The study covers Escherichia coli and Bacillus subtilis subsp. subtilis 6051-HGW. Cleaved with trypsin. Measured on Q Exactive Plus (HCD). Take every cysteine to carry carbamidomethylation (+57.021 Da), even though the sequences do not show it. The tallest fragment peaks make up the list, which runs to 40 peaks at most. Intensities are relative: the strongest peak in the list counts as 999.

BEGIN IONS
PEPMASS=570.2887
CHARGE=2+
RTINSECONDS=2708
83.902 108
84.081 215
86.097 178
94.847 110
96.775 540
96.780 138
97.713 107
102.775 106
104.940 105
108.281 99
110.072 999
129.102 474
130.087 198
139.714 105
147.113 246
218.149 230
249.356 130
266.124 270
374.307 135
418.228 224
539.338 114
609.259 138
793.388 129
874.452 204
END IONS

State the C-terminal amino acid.
Lysine, symbol K.

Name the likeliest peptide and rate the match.
HQDEVLAEAK (99%)

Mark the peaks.
84.081 is Imm-K-NH3, 86.097 is Imm-L/I, 110.072 is Imm-H, 129.102 is y1-H2O, 130.087 is y1-NH3, 147.113 is y1, 218.149 is y2, 266.124 is b2, 418.228 is y4, 609.259 is b5, 793.388 is b7, 874.452 is y8

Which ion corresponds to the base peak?
m/z 110.072, ion Imm-H, the immonium ion of histidine.

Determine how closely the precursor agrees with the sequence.
Error +0.9 ppm vs. calculated m/z 570.2882.